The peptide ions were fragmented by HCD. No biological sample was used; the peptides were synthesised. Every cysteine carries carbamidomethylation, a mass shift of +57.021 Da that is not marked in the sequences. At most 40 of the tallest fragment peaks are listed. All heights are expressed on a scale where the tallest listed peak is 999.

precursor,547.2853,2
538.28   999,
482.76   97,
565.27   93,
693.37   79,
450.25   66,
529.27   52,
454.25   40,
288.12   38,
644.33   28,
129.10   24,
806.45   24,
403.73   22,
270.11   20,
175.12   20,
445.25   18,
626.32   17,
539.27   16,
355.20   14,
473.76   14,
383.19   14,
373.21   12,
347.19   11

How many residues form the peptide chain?
Residue count: 9.

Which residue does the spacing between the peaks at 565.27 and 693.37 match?
For a gap of 128.10, the match is lysine (K), with residue mass 128.09.

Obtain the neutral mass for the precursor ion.
Computed: 1092.556 Da. Method: (m/z − 1.00728) × 2.

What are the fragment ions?
175.12 -> y1 | 270.11 -> b3-H2O | 288.12 -> b3 | 347.19 -> y5++ | 383.19 -> b4-H2O | 403.73 -> y6++ | 445.25 -> y7-H2O++ | 450.25 -> y3 | 454.25 -> y7++ | 473.76 -> y8-H2O++ | 482.76 -> y8++ | 538.28 -> precursor-H2O++ | 565.27 -> y4 | 626.32 -> b6-H2O | 644.33 -> b6 | 693.37 -> y5 | 806.45 -> y6

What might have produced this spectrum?
EGTLKDFQR
Assignment confidence: 99%

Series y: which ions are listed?
y1, y3, y4, y5, y6, y7 and y8.

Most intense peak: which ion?
The peak at m/z 538.28 comes from precursor-H2O++, that is, the whole peptide after loss of water.